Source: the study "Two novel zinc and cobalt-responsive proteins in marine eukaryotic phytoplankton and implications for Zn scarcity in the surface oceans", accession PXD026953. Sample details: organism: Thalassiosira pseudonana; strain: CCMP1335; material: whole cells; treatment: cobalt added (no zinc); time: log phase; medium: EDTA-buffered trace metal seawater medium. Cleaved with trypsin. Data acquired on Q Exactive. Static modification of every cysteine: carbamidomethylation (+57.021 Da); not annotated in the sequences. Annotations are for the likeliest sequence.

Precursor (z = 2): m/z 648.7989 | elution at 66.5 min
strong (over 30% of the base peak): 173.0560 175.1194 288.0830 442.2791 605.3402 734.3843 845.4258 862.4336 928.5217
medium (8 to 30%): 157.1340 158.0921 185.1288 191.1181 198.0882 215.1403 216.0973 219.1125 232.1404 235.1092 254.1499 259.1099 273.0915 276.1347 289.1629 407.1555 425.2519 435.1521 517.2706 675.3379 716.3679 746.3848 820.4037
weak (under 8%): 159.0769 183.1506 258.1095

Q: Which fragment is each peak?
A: 175.1194 (y1 +R), 232.1404 (y2 +G), 442.2791 (y4 +PL), 605.3402 (y5 +Y), 734.3843 (y6 +E), 173.0560 (b2 +DG), 288.0830 (b3 +D), 435.1521 (b4 +F), 158.0921 (y1-17), 425.2519 (y4-17), 716.3679 (y6-18), 407.1555 (a4), 258.1095 (internal QE), 276.1347 (internal FQ)

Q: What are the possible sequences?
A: DGDFQEYPLGR (very high)